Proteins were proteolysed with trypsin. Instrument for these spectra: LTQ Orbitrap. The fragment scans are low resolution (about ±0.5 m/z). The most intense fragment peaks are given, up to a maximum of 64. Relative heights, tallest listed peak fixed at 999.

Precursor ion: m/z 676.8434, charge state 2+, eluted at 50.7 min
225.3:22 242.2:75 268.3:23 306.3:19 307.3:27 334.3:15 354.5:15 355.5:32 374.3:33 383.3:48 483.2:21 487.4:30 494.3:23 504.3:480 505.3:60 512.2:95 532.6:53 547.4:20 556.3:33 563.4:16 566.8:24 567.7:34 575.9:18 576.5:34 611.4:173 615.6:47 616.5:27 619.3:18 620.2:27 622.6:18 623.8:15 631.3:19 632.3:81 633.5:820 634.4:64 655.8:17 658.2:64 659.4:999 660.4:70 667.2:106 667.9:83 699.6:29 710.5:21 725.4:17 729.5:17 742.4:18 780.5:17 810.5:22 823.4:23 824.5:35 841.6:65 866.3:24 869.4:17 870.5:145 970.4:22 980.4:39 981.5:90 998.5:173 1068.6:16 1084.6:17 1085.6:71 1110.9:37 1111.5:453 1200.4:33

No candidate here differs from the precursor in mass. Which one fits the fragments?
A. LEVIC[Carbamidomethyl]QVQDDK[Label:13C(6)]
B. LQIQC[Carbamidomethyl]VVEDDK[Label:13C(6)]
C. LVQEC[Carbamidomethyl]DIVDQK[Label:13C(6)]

Option B: LQIQC[Carbamidomethyl]VVEDDK[Label:13C(6)].

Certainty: near certain
Annotation: b2-NH3 at 225.3 | b2 at 242.2 | y2 at 268.3 | y3 at 383.3 | y4-H2O at 494.3 | y4 at 512.2 | y9^2 at 556.3 | y5 at 611.4 | p-H2O^2 at 667.9 | y6 at 710.5 | b7-NH3 at 824.5 | b7 at 841.6 | y7 at 870.5 | b8 at 970.4 | y8-H2O at 980.4 | y8-NH3 at 981.5 | y8 at 998.5 | b9 at 1085.6 | y9 at 1111.5